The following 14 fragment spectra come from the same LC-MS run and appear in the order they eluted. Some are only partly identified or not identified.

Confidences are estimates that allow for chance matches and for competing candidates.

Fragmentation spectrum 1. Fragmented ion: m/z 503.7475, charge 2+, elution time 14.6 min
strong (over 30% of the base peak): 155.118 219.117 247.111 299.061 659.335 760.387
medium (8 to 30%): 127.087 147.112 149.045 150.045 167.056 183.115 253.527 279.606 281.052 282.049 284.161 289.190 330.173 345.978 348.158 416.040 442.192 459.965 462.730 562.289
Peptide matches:
1) M[Oxidation]VTPGSSSPK: 75%
2) another sequence or form: 25%
Ions assigned: y7 at 659.335 | a2 at 219.117 | y8 at 760.387 | b2 at 247.111 | b3 at 348.158 | b2-CH4SO at 183.115 | b3-CH4SO at 284.161 | y6 at 562.289 | y1 at 147.112 | y7(2+) at 330.173

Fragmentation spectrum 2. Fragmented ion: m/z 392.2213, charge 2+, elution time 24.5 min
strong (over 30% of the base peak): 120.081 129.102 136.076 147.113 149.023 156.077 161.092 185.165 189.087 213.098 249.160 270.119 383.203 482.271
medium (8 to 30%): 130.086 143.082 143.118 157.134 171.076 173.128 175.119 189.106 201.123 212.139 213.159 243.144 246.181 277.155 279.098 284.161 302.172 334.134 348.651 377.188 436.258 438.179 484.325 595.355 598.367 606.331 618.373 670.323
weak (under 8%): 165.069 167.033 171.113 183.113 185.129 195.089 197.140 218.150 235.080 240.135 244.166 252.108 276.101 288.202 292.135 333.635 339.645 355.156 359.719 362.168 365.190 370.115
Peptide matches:
1) TSIVIGGH: 99%
Ions assigned: y3 at 270.119 | y1 at 156.077 | y4 at 383.203 | y5 at 482.271 | a2 at 161.092 | y2 at 213.098 | b2 at 189.087 | internal IV-CO at 185.165 | internal SI-CO at 173.128 | b3-H2O at 284.161 | y6 at 595.355 | internal IV at 213.159 | internal SI at 201.123 | b2-H2O at 171.076 | b3 at 302.172 | internal IG-CO at 143.118 | y2-H2O at 195.089 | internal SI-H2O at 183.113 | y3-H2O at 252.108 | internal IG at 171.113 | y4-H2O at 365.190

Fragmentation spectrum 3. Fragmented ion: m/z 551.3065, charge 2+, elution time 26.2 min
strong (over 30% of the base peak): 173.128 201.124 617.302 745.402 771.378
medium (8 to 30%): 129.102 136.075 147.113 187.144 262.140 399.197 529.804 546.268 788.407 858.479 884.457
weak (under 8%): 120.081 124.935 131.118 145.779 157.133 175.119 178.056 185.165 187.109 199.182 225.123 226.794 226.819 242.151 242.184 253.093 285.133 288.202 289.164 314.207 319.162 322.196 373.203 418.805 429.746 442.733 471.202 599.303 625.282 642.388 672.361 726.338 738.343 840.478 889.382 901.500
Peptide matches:
1) SLIK[Carbamyl]AFHDK: 85%
2) another sequence or form: 15%
Ions assigned: a2 at 173.128 | b2 at 201.124 | y5 at 617.302 | y6-NH3 at 771.378 | y3 at 399.197 | y7-NH3 at 884.457 | y1-H2O at 129.102 | y4 at 546.268 | y6 at 788.407 | y2 at 262.140 | y1 at 147.113 | y7 at 901.500 | F immonium at 120.081 | internal HD at 253.093 | internal FH at 285.133 | y7-NH3(2+) at 442.733 | y5-H2O at 599.303 | internal AFHD at 471.202 | b3 at 314.207 | b7 at 840.478

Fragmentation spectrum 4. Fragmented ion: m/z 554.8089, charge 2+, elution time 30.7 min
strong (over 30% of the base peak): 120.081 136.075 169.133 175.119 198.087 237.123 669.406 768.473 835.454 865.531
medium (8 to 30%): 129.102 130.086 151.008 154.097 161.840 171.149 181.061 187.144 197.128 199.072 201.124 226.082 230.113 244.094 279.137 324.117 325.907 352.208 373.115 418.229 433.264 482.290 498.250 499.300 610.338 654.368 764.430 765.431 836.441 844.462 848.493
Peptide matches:
1) QDPVGILRPN: 99%
Source protein: Transferase, transferring glycosyl groups (OLEA9_A002750, A0A8S0U924)
Organism: Olea europaea
Ions assigned: y6 at 669.406 | y8 at 865.531 | y7 at 768.473 | y8-NH3 at 848.493 | y4 at 499.300 | b2-H2O at 226.082 | b3-NH3 at 324.117 | y2 at 230.113 | b2 at 244.094 | y8(2+) at 433.264

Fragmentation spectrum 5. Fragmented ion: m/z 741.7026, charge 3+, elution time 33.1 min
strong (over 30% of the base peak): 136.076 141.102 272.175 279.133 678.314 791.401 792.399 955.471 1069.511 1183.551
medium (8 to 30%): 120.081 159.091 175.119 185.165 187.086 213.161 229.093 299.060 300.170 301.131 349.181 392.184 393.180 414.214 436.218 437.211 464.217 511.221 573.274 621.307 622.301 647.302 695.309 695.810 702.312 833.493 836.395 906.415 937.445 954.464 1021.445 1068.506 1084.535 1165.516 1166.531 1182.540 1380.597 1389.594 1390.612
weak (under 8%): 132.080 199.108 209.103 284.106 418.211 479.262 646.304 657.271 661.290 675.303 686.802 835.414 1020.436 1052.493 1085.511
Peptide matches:
1) VILDLHAAPGSQN[Deamidated]GFEHSSSR: 80%
2) VILDLHAAPGSQNGFEHSSSR as its M+1 isotope: 10%
Ions assigned for the first candidate: a2 at 185.165 | y8 at 906.415 | y13(2+) at 695.810 | b2 at 213.161 | y9 at 1021.445 | y1 at 175.119 | y4 at 436.218 | y5 at 573.274 | y13 at 1390.612 | y9(2+) at 511.221 | y3 at 349.181 | b8 at 833.493 | y6 at 702.312 | F immonium at 120.081 | y4-H2O at 418.211 | y13-H2O(2+) at 686.802

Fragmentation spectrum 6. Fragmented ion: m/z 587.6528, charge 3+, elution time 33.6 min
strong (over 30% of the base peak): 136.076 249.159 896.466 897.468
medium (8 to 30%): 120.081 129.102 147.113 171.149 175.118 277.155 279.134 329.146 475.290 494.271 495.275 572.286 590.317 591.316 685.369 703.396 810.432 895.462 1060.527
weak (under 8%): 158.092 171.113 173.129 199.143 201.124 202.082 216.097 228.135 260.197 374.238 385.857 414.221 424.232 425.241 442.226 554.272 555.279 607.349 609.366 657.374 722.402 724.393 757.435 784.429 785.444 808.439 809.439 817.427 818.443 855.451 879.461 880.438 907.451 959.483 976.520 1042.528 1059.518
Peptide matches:
1) YIHSALVASNLDSQIK as its M+2 isotope: 95%
Source protein: glucan endo-1,3-beta-D-glucosidase (OLEA9_A080461, A0A8S0V383)
Organism: Olea europaea
Ions assigned: Y immonium at 136.076 | a2 at 249.159 | b6 at 685.369 | b2 at 277.155 | y5 13C at 591.316 | y1-H2O at 129.102 | y6 at 703.396 | b5 at 572.286 | y5 at 590.317 | y4 at 475.290 | y1 at 147.113 | b5-H2O 13C at 555.279 | b5-H2O at 554.272 | y7 at 817.427 | b7 at 784.429 | b3 at 414.221 | y2 at 260.197 | a6 at 657.374

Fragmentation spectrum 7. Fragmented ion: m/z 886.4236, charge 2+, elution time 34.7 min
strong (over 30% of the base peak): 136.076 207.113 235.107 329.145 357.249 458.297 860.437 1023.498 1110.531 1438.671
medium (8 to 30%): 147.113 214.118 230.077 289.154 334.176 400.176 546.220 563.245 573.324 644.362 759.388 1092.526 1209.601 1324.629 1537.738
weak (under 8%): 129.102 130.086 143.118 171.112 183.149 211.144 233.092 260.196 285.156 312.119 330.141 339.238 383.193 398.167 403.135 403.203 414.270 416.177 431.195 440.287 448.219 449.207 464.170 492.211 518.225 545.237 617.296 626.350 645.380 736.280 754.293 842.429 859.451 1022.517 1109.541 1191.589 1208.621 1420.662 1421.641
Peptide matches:
1) YAVNDVSYTN[Deamidated]ADTPLK: 99%
Source protein: L-ascorbate oxidase homolog (OLEA9_A048283, A0A8S0UG91)
Organism: Olea europaea
Ions assigned: y10 at 1110.531 | b2 at 235.107 | y3 at 357.249 | a2 at 207.113 | Y immonium at 136.076 | internal VND at 329.145 | y8 at 860.437 | y13 at 1438.671 | y4 at 458.297 | y9 at 1023.498 | y6 at 644.362 | y7 at 759.388 | y11 at 1209.601 | y12 at 1324.629 | b5 at 563.245 | internal ND at 230.077 | b3 at 334.176 | y1 at 147.113 | y10-H2O at 1092.526 | y5 at 573.324 | b5-NH3 at 546.220 | internal VN at 214.118 | y14 at 1537.738 | internal AV-CO at 143.118 | y13-NH3 at 1421.641 | internal PL at 211.144 | internal AV at 171.112 | y2 at 260.196 | y13-H2O at 1420.662 | internal PL-CO at 183.149 | y1-H2O at 129.102 | internal AVN at 285.156 | b4 at 448.219 | y4-H2O at 440.287 | b4-NH3 at 431.195 | y8-H2O at 842.429 | y3-H2O at 339.238 | b5-H2O at 545.237 | y6-H2O at 626.350 | y11-H2O at 1191.589 | y1-NH3 at 130.086 | internal NDVS at 416.177

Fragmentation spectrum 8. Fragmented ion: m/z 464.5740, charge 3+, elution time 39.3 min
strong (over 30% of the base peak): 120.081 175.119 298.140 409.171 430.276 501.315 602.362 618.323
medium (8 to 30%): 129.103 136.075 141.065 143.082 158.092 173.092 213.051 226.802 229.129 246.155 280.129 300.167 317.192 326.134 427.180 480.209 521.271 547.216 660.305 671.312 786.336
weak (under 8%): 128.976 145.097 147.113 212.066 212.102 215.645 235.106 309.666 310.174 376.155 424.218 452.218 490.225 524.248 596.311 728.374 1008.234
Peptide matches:
1) M[Oxidation]DLGNLIPPNYK as its M+1 isotope: 99%
Ions assigned: y5 at 618.323 | Y immonium at 136.075 | y4 at 521.271 | b6 at 660.305 | b5 at 547.216 | y1-H2O at 129.103 | y2 at 310.174 | b3 at 376.155 | y5(2+) at 309.666 | y1 at 147.113 | y3 at 424.218

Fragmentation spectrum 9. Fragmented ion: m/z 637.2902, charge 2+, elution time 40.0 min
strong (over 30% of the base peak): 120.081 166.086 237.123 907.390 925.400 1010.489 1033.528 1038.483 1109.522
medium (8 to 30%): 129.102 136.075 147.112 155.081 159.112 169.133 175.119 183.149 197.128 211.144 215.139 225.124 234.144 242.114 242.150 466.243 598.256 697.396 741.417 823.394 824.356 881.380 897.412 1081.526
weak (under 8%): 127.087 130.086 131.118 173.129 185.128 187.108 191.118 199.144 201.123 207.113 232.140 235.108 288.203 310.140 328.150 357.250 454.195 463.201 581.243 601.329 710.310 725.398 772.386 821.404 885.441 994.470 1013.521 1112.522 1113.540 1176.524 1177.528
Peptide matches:
1) PGSFFM[Oxidation]EDLSK: 65%
2) another sequence or form: 35%
Ions assigned: F immonium at 120.081 | b2 at 155.081 | y1-H2O at 129.102 | y1 at 147.112 | b3 at 242.114 | y2 at 234.144 | y1-NH3 at 130.086 | a2 at 127.087 | y10-CH4SO at 1112.522 | y10 13C at 1177.528 | y7-CH4SO at 821.404 | y10 at 1176.524

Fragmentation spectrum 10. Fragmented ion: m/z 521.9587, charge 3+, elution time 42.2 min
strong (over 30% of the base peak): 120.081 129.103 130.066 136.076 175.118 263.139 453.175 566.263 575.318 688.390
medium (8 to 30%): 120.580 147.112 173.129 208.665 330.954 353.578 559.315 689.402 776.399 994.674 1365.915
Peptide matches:
1) ADHEIPLVLSAELR as its M+1 isotope: 90%
Source protein: Lactoylglutathione lyase glyoxalase I family (OLEA9_A016946, A0A8S0TA51)
Organism: Olea europaea
Ions assigned: y5 at 575.318 | b4 at 453.175 | b5 at 566.263 | y6 at 688.390 | y1 at 175.118 | b7 at 776.399

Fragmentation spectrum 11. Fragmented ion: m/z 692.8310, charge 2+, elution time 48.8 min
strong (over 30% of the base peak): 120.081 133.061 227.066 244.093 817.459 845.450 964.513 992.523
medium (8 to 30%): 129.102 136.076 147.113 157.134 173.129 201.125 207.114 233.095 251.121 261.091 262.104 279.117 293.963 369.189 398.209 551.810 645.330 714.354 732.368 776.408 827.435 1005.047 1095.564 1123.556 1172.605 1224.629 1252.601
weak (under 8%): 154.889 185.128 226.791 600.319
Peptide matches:
1) RPDYISIFMEN: 99%
Source protein: Superoxide dismutase (OLEA9_A108938, A0A8S0QZH7)
Organism: Olea europaea
Ions assigned: F immonium at 120.081 | b7 at 845.450 | b8 at 992.523 | y2-H2O at 244.093 | y1 at 133.061 | a7 at 817.459 | Y immonium at 136.076 | b9 at 1123.556 | a9 at 1095.564 | b6 at 732.368 | internal ME at 261.091 | internal IS-CO at 173.129 | internal FM-CO at 251.121 | b3 at 369.189 | y2 at 262.104 | b6-H2O at 714.354 | b10 at 1252.601 | b7-H2O at 827.435 | b5 at 645.330 | internal IS at 201.125 | internal FM at 279.117 | internal ME-CO at 233.095

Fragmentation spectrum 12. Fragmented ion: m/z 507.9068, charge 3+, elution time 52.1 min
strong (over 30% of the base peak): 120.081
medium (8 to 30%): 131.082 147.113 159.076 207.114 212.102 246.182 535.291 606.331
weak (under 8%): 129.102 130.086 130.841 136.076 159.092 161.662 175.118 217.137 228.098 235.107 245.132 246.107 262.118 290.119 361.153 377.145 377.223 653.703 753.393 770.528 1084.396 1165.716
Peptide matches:
1) SASFFNDFASAMVK: 99%
Ions assigned: F immonium at 120.081 | a2 at 131.082 | y6 at 606.331 | y5 at 535.291 | b2 at 159.076 | internal SF-CO at 207.114 | y2 at 246.182 | y1 at 147.113 | b3 at 246.107 | y1-H2O at 129.102 | y1-NH3 at 130.086 | y7 at 753.393 | internal SF at 235.107 | internal SAM at 290.119 | b3-H2O at 228.098 | y3 at 377.223 | internal FN at 262.118 | internal ASAM at 361.153 | internal FND at 377.145

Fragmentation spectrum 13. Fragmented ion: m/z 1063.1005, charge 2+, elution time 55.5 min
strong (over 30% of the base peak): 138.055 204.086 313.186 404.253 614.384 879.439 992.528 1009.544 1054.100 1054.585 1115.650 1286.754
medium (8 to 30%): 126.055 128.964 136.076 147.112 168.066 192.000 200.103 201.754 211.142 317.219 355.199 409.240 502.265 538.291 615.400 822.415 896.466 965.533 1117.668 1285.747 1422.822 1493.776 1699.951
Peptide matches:
1) QALLEFHGIPIYQPLSGLK as its M+1 isotope: 99%
Source protein: Fasciclin-like arabinogalactan 1 (OLEA9_A015667, A0A8S0SSC1)
Organism: Olea europaea
Ions assigned: y10 at 1115.650 | y6 at 614.384 | y12 13C at 1286.754 | b8-NH3 at 879.439 | b9-NH3 at 992.528 | b3 at 313.186 | b9 at 1009.544 | p-NH3(2+) at 1054.100 | y4 at 404.253 | y12 at 1285.747 | b13-NH3 at 1493.776 | y13 at 1422.822 | b7-NH3 at 822.415 | b2 at 200.103 | b8 at 896.466 | internal IP at 211.142 | internal PLSG at 355.199 | y1 at 147.112 | internal PIYQ at 502.265 | b4-NH3 at 409.240 | Y immonium at 136.076 | b5-NH3 at 538.291 | y3 at 317.219

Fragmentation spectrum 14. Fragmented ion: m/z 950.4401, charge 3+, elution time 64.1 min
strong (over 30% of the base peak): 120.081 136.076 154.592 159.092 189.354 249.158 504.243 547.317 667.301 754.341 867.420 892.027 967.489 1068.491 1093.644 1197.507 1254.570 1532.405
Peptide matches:
1) IYMGNTSPDFAVGELWNSLSYGQDGK: 90%
Source protein: Alpha-amylase (OLEA9_A107888, A0A8S0PKP6)
Organism: Olea europaea
Ions assigned: y7 at 754.341 | F immonium at 120.081 | y10 at 1068.491 | y5 at 504.243 | W immonium at 159.092 | y6 at 667.301 | Y immonium at 136.076 | y8 at 867.420 | b11 at 1197.507 | y11 at 1254.570 | a2 at 249.158

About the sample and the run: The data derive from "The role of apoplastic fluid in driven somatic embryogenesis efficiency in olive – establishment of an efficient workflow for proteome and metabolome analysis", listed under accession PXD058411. Taxon: Olea europaea subsp. europaea. Conditioned medium centrifuged, filtered (0.45/0.22 µm), lyophilized, TCA/acetone precipitated (or loaded directly), S-Trap trypsin digestion, C18 StageTip cleanup; nanoLC on 50 cm C18, 90 min gradient, Orbitrap Exploris 240 positive DDA top20 HCD. Digestion protease: trypsin. The instrument used was Orbitrap Exploris 240.